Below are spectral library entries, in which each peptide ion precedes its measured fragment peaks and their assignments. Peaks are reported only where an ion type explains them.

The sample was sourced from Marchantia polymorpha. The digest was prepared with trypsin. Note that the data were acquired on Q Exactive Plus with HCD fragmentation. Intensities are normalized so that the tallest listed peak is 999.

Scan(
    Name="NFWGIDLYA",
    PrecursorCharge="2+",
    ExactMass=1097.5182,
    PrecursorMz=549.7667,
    peaks=[(120.0805, 55, "immonium F"), (136.0753, 999, "immonium Y"), (159.0911, 85, "immonium W"), (201.1223, 15, "int ID-CO"), (229.1180, 28, "int ID"), (234.1230, 124, "a2"), (244.1072, 26, "b2-H2O"), (253.1176, 176, "y2"), (262.1172, 48, "b2"), (286.1386, 28, "int GID"), (334.1515, 14, "int FW"), (391.1750, 24, "int FWG"), (399.2231, 10, "int GIDL"), (431.1681, 12, "b3-NH3"), (448.1951, 67, "b3"), (472.2177, 123, "int WGID"), (488.1920, 22, "b4-NH3"), (505.2169, 72, "b4"), (601.2723, 15, "b5-NH3"), (618.3014, 31, "b5"), (716.2996, 31, "b6-NH3"), (733.3271, 62, "b6"), (818.4101, 12, "a7"), (828.4023, 12, "b7-H2O"), (829.3853, 31, "b7-NH3"), (846.4133, 27, "b7")]
)
How sure: very high, 99%

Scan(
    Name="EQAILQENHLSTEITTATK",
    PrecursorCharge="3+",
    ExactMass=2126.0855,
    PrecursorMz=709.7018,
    peaks=[(101.0711, 142, "immonium Q"), (102.0551, 211, "a1"), (129.1022, 109, "y1-H2O"), (130.0864, 79, "y1-NH3"), (147.1122, 125, "y1"), (157.1335, 170, "int AI-CO"), (173.1280, 190, "int LS-CO"), (185.1282, 75, "int AI"), (200.1020, 70, "int QA"), (201.1232, 142, "int LS"), (240.0974, 677, "b2-H2O"), (241.0811, 87, "b2-NH3"), (242.1492, 101, "int LQ"), (248.1606, 196, "y2"), (258.1078, 215, "b2"), (311.1344, 810, "b3-H2O"), (313.1862, 208, "int QAI"), (319.1969, 67, "y3"), (329.1454, 163, "b3"), (420.2442, 96, "y4"), (424.2159, 194, "b4-H2O"), (521.2922, 107, "y5"), (601.3220, 76, "y11²⁺"), (658.3387, 71, "y12²⁺"), (713.8572, 89, "y13-H2O²⁺"), (722.8646, 122, "y13²⁺"), (777.8884, 253, "y14-H2O²⁺"), (778.3835, 265, "y14-NH3²⁺"), (786.8943, 171, "y14²⁺"), (834.4297, 113, "y15-H2O²⁺"), (843.4374, 999, "y15²⁺"), (899.9763, 204, "y16²⁺"), (935.4996, 456, "y17²⁺"), (951.4997, 262, "y9"), (1064.5806, 182, "y10"), (1201.6289, 74, "y11"), (1315.6721, 68, "y12")]
)
How sure: very high, 99%

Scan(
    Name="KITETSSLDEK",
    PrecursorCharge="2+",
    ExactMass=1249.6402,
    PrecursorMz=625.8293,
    peaks=[(101.1076, 59, "a1"), (102.0550, 46, "immonium E"), (129.1024, 999, "y1-H2O"), (130.0866, 41, "y1-NH3"), (147.1128, 173, "y1"), (214.1926, 29, "a2"), (225.1582, 39, "b2-NH3"), (242.1860, 103, "b2"), (258.1442, 127, "y2-H2O"), (276.1553, 258, "y2"), (391.1827, 72, "y3"), (591.2940, 50, "y5"), (616.8191, 119, "precursor-H2O²⁺"), (617.3071, 106, "precursor-NH3²⁺"), (678.3279, 57, "y6"), (779.3856, 136, "y7"), (842.4749, 36, "b8-H2O"), (908.4150, 71, "y8"), (975.5078, 159, "b9"), (991.4467, 42, "y9-H2O"), (1009.4672, 605, "y9"), (1104.5251, 65, "b10"), (1122.5634, 193, "y10")]
)
How sure: very high, 99%

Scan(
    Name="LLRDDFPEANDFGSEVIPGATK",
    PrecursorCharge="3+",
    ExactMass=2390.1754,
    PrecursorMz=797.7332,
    peaks=[(120.0806, 320, "immonium F"), (129.1018, 40, "y1-H2O"), (147.1124, 44, "y1"), (155.0809, 21, "int PG"), (186.0873, 33, "int AN"), (199.1071, 36, "int PE-CO"), (199.1798, 33, "a2"), (205.0956, 23, "int FG"), (217.0810, 26, "int SE"), (226.1178, 44, "int PGA"), (227.1019, 98, "int PE"), (230.0762, 48, "int ND"), (248.1598, 70, "y2"), (298.1382, 55, "int PEA"), (301.1132, 51, "int AND"), (327.1657, 51, "int PGAT"), (373.1701, 38, "int GSEV"), (376.2193, 45, "y4"), (412.1833, 29, "int PEAN"), (429.2281, 44, "b7²⁺"), (455.2616, 68, "y5-H2O"), (473.2704, 999, "y5"), (493.7488, 54, "b8²⁺"), (527.2079, 110, "int PEAND"), (529.2695, 48, "b9²⁺"), (586.3576, 167, "y6"), (613.3276, 143, "b5"), (634.7920, 24, "b11-H2O²⁺"), (635.2867, 32, "b11-NH3²⁺"), (643.8032, 115, "b11²⁺"), (685.4219, 120, "y7"), (708.8188, 21, "b12-NH3²⁺"), (760.3969, 413, "b6"), (780.3558, 23, "b14-H2O²⁺"), (814.4634, 90, "y8"), (844.8820, 25, "b15-H2O²⁺"), (845.3784, 29, "b15-NH3²⁺"), (901.4968, 86, "y9"), (940.5069, 34, "y10-H2O"), (958.5165, 303, "y10"), (986.4912, 181, "b8"), (1029.5348, 20, "a9"), (1057.5294, 114, "b9"), (1105.5856, 76, "y11"), (1171.5732, 43, "b10"), (1220.6122, 30, "y12"), (1286.5984, 158, "b11"), (1433.6606, 20, "b12")]
)
How sure: very high, 99%

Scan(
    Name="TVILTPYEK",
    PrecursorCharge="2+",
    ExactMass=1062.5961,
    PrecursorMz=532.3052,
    peaks=[(102.0552, 143, "immonium E"), (129.1020, 102, "y1-H2O"), (130.0859, 50, "y1-NH3"), (136.0755, 288, "immonium Y"), (147.1125, 138, "y1"), (173.1282, 999, "a2"), (183.1124, 55, "b2-H2O"), (199.1799, 71, "int IL-CO"), (201.1229, 583, "b2"), (215.1386, 107, "int LT"), (227.1748, 65, "int IL"), (314.2070, 77, "b3"), (390.1652, 79, "int PYE"), (536.2710, 388, "y4"), (619.3080, 53, "y5-H2O"), (637.3171, 259, "y5"), (750.4016, 230, "y6"), (845.4710, 49, "y7-H2O"), (863.4848, 404, "y7")]
)
How sure: very high, 99%